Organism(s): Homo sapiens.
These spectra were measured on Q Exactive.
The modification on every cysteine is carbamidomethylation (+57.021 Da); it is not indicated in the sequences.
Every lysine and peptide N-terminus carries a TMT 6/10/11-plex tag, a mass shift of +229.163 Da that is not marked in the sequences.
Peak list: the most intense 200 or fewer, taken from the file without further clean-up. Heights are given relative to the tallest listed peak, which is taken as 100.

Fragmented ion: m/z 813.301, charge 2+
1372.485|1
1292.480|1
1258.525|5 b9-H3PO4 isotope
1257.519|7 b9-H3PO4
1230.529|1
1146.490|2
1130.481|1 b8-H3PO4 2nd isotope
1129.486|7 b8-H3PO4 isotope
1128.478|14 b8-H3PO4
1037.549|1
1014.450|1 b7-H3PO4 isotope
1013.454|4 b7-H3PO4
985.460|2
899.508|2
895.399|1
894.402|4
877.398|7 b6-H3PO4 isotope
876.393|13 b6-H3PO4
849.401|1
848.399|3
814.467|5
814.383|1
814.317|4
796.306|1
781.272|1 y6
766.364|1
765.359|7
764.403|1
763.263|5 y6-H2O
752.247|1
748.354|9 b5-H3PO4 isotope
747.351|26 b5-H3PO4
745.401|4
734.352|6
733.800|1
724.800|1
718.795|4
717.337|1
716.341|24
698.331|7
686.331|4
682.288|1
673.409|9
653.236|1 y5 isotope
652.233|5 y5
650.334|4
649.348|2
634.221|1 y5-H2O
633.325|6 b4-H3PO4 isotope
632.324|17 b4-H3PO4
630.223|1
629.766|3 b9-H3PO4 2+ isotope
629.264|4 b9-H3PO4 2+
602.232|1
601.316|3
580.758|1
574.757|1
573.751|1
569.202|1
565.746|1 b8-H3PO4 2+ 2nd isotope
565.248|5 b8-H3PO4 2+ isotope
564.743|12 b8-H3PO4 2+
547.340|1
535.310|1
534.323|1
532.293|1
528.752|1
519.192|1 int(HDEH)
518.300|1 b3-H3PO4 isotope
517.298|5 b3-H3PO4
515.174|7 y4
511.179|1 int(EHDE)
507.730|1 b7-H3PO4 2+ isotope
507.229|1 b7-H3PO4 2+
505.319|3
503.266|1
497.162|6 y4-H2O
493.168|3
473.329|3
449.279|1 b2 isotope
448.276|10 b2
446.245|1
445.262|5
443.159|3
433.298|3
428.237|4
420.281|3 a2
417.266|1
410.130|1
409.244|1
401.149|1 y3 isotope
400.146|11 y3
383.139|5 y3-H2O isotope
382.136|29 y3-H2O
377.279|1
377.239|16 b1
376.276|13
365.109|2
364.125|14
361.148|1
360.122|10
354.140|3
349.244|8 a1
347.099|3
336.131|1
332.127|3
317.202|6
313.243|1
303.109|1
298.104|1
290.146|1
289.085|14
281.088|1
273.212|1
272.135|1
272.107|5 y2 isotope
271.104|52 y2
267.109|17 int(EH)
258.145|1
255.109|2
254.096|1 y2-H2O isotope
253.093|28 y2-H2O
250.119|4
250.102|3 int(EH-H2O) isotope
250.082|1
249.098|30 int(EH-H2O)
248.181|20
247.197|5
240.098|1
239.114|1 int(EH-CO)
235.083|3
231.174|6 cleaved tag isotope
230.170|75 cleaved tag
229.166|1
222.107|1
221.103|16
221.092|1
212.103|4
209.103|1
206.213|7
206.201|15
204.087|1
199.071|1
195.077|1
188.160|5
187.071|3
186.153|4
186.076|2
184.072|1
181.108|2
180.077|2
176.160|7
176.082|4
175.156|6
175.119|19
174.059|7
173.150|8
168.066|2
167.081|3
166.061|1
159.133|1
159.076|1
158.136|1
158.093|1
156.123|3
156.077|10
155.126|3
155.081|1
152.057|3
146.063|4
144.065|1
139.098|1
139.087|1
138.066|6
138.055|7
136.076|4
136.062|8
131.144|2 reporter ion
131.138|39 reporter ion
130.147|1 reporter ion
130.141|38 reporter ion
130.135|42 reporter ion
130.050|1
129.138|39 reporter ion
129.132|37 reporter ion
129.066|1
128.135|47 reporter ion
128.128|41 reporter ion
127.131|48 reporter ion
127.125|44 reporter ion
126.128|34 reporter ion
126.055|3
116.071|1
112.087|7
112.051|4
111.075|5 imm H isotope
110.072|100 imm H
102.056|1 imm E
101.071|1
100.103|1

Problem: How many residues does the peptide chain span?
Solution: Residue count: 11.

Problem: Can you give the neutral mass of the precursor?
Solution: 1624.587 Da, where the mass equals 2 times (m/z − 1.00728).

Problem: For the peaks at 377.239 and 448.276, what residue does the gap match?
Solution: The peaks are 71.037 apart, matching alanine (A) with residue mass 71.037.

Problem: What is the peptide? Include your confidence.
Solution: {"FAS[Phospho]DDEHDEHD": "99%"}

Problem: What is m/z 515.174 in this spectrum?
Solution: At m/z 515.174 the ion is y4, which denotes the last 4 residues (DEHD), charge 1+.